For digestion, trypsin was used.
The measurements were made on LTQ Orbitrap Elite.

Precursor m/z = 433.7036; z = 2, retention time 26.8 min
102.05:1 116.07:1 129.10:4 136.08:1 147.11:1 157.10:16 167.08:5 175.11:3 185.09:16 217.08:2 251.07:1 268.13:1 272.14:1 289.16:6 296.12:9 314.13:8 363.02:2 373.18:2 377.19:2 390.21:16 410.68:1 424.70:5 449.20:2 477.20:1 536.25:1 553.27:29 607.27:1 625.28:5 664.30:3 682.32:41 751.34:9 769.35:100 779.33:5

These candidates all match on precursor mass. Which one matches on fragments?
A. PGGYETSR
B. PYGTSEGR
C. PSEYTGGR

Candidate C: PSEYTGGR.

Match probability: 99%
What each peak is: y3 289.16, y4 390.21, y5 553.27, y6 682.32, y7 769.35, b2 185.09, b3 314.13, b4 477.20, y3-NH3 272.14, y4-NH3 373.18, y5-NH3 536.25, y6-H2O 664.30, y7-H2O 751.34, b2-H2O 167.08, b3-H2O 296.12, a2 157.10, a4 449.20, prec-H2O^2+ 424.70, internal-SE 217.08, immonium E 102.05, immonium Y 136.08